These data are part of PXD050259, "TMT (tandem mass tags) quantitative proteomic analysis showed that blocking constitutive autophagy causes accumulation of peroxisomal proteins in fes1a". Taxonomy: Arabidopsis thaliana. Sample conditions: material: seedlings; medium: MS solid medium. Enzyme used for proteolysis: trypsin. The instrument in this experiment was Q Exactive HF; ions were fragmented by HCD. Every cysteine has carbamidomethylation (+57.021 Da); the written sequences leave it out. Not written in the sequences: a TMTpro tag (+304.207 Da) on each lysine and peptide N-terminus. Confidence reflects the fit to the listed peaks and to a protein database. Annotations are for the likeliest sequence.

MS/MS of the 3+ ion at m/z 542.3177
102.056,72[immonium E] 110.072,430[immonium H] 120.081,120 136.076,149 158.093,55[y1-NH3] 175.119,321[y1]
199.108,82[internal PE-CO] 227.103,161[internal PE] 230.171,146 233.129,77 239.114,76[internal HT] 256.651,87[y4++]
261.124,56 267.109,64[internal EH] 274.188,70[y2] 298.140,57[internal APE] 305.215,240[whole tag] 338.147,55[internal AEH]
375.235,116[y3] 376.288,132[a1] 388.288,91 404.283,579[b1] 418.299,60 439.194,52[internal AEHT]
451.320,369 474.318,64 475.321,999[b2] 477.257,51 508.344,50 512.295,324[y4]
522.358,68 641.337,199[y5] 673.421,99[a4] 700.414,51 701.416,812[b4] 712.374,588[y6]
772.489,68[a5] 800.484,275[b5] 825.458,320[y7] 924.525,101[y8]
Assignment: VAPEVIAEHTVR 0.99
Theoretical neutral mass: 1623.9269 Da | Error: +2.7 ppm | Share of listed intensity explained: 83% | Bonds covered: 10 of 11 | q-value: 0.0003 | Source protein: Fructose-bisphosphate aldolase 6, cytosolic (FBA6, Q9SJQ9) | Location: 238-249 | Species: Arabidopsis thaliana | Residues whose order the peaks leave open: P3-E4